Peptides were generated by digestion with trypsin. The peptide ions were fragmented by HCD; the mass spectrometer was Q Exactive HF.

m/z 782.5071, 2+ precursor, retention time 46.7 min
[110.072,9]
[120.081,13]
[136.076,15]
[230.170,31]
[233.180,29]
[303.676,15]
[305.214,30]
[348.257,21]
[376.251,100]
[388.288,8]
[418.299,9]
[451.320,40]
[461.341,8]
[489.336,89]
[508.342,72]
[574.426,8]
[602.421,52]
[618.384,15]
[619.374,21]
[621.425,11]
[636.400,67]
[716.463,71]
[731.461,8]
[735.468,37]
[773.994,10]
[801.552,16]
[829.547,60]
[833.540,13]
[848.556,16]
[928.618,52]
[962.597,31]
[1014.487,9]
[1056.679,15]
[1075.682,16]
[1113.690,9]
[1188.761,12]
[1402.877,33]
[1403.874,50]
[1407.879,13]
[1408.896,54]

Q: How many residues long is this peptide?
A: Its length is 9 residues.

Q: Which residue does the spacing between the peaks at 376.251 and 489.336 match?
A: Taking the difference yields 113.085, in agreement with leucine or isoleucine (L/I), residue mass 113.084.

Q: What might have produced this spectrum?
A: [+304.2071]-ALINLVQGK[+304.2071] [99%]

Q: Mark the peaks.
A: 305.214 intact tag; 348.257 a1; 376.251 b1; 451.320 y1; 461.341 a2; 489.336 b2; 508.342 y2; 574.426 a3; 602.421 b3; 619.374 y3-17; 636.400 y3; 716.463 b4; 735.468 y4; 773.994 prec-17(2+); 801.552 a5; 829.547 b5; 848.556 y5; 928.618 b6; 962.597 y6; 1056.679 b7; 1075.682 y7; 1113.690 b8; 1188.761 y8